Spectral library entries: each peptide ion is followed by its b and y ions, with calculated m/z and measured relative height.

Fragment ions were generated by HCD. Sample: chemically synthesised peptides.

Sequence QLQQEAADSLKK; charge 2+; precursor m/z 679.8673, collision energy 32
1117.585 | 61 = y10,
989.526 | 65 = y9,
861.468 | 100 = y8,
732.425 | 87 = y7,
661.388 | 56 = y6,
606.815 | 14 = b11 2+,
590.351 | 31 = y5,
559.296 | 15 = y10 2+,
475.324 | 62 = y4,
388.292 | 10 = y3,
370.208 | 56 = b3,
275.208 | 53 = y2,
242.150 | 78 = b2,
147.113 | 51 = y1

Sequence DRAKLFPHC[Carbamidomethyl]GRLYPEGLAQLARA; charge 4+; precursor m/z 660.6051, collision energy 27
1006.020 | 18 = b17 2+,
954.997 | 32 = y17 2+,
949.478 | 38 = b16 2+,
920.967 | 14 = b15 2+,
906.470 | 39 = y16 2+,
837.941 | 68 = y15 2+,
807.920 | 27 = b13 2+,
799.478 | 23 = y8,
757.926 | 41 = y14 2+,
737.381 | 42 = b19 3+,
731.420 | 49 = b6,
694.695 | 68 = b18 3+,
671.016 | 87 = b17 3+,
651.364 | 39 = y12 2+,
637.000 | 100 = y17 3+,
633.321 | 67 = b16 3+,
629.373 | 85 = y6,
614.314 | 57 = b15 3+,
604.649 | 10 = y16 3+,
563.285 | 15 = b9 2+,
558.336 | 68 = y5,
538.949 | 39 = b13 3+,
513.291 | 20 = y10 2+,
483.269 | 69 = b8 2+,
430.277 | 43 = y4,
414.740 | 15 = b7 2+,
366.214 | 18 = b6 2+,
317.193 | 39 = y3,
246.156 | 8 = y2

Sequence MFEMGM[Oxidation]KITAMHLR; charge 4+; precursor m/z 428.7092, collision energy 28
969.566 | 2 = y8,
841.471 | 8 = y7,
728.387 | 23 = y6,
717.357 | 31 = y12 2+,
652.835 | 100 = y11 2+,
627.340 | 16 = y5,
596.221 | 2 = b5,
587.315 | 36 = y10 2+,
558.804 | 5 = y9 2+,
556.302 | 18 = y4,
527.596 | 50 = y13 3+,
485.287 | 7 = y8 2+,
478.574 | 12 = y12 3+,
435.559 | 18 = y11 3+,
425.262 | 40 = y3,
421.239 | 6 = y7 2+,
408.159 | 2 = b3,
391.879 | 5 = y10 3+,
364.697 | 9 = y6 2+,
314.173 | 5 = y5 2+,
288.203 | 18 = y2,
279.116 | 6 = b2,
278.655 | 5 = y4 2+,
213.135 | 11 = y3 2+,
175.119 | 13 = y1

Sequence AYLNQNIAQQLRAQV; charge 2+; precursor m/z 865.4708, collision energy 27
1495.834 | 3 = y13,
1484.797 | 4 = b13,
1413.760 | 7 = b12,
1382.750 | 14 = y12,
1268.707 | 12 = y11,
1257.659 | 4 = b11,
1144.575 | 3 = b10,
1140.648 | 33 = y10,
1026.605 | 23 = y9,
1016.516 | 4 = b9,
913.521 | 100 = y8,
888.457 | 6 = b8,
842.484 | 39 = y7,
829.952 | 1 = y14 2+,
817.420 | 20 = b7,
806.931 | 4 = b14 2+,
748.421 | 8 = y13 2+,
742.902 | 5 = b13 2+,
714.426 | 39 = y6,
707.383 | 5 = b12 2+,
704.336 | 13 = b6,
691.879 | 5 = y12 2+,
634.857 | 4 = y11 2+,
590.293 | 15 = b5,
586.367 | 37 = y5,
473.283 | 69 = y4,
462.235 | 13 = b4,
457.264 | 1 = y8 2+,
348.192 | 23 = b3,
317.182 | 10 = y3,
246.145 | 11 = y2,
235.108 | 57 = b2,
118.086 | 1 = y1